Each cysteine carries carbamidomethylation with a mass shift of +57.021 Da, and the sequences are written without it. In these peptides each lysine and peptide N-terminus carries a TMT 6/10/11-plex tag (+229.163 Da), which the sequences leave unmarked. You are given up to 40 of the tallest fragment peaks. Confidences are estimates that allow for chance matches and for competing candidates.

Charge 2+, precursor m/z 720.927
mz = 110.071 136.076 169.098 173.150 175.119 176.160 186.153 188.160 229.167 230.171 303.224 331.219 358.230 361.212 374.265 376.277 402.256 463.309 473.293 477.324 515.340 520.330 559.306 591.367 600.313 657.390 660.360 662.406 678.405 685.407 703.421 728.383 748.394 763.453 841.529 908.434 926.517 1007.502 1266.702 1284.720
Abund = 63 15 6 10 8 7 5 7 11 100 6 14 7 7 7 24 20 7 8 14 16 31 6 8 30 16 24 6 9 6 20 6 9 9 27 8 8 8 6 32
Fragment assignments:
* 136.076 = Y immonium
* 230.171 = cleaved tag
* 303.224 = a1
* 331.219 = b1
* 374.265 = a2
* 376.277 = y1
* 402.256 = b2
* 477.324 = y2
* 515.340 = b3
* 591.367 = y3
* 662.406 = y4
* 678.405 = b4
* 763.453 = y5
* 926.517 = y6
Peptide candidates:
  TALYTANTK - near certain
Elemental formula: C59[13C]8H111N13[15N]2O19
Theoretical neutral mass: 1439.8390 Da
Backbone bonds with an ion: 8 of 8
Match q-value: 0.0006
Observed mass: 1439.839 Da
Order taken from the database: none

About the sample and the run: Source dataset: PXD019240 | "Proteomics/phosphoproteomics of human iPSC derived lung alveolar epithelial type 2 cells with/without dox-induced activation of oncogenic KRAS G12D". Taxonomy: Homo sapiens. The sample: strain: iPSC line with NKX2-1 GFP and SFTPC tdTomato reporters; material: iPSC-derived alveolar epithelial type 2 cells; genotype: doxycycline-inducible KRAS G12D in AAVS1; extract: whole proteome; tmt mix: doxycycline vs vehicle. Proteolytic enzyme: trypsin. Recorded on Q Exactive HF-X. Charge deconvolution was applied to those fragments whose charge was readable.